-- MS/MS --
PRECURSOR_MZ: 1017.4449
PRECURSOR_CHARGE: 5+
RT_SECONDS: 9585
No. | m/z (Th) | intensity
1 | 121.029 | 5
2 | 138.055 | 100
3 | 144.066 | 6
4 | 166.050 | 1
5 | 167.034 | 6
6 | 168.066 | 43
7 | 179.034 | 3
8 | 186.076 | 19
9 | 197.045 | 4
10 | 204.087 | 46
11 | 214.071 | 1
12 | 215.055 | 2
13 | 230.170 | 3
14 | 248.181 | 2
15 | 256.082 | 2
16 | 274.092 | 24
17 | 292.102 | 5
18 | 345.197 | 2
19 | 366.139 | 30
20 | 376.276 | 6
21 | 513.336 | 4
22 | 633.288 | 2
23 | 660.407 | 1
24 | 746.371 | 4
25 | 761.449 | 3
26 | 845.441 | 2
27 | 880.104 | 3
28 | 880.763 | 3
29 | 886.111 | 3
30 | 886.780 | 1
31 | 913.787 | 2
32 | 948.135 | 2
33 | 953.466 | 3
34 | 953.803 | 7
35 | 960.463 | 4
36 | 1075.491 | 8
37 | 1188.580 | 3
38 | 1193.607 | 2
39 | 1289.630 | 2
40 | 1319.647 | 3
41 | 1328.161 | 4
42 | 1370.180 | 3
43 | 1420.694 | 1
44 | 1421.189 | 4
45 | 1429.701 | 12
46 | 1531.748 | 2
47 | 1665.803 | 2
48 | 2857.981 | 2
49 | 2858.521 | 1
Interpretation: [TMT6plex]-DQC[Carbamidomethyl]IVDDITYNVNDTFHK[TMT6plex] carrying about 2426 Da of N-glycan of unsettled composition, taking the precursor as the M+2 isotope peak (fairly high, 90%)
Annotated peaks:
y1: 376.276
y2: 513.336
y3: 660.407
y4: 761.449
b1: 345.197
b3: 633.288
b4: 746.371
b5: 845.441
b6: 960.463
b7: 1075.491
b8: 1188.580
b9: 1289.630
b12: 1665.803
ox HexNAc fragment: 138.055
ox HexNAc fragment: 144.066
ox HexNAc-2H2O: 168.066
ox HexNAc-H2O: 186.076
ox HexNAc: 204.087
ox HexHexNAc: 366.139
Y1^3: 953.466
Y0^2: 1328.161
Y1^2: 1429.701
whole tag: 230.170
Y1^3 13C: 953.803

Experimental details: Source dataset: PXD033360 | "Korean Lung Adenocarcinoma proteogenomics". Species: Homo sapiens. The sample: material: lung tissue; clinical group: never-smoker lung adenocarcinoma without EGFR or ALK alteration; extract: tryptic peptides, high-pH reversed-phase fraction, global proteome; fraction: 19. The digesting enzyme was trypsin. Measured on Q Exactive (HCD).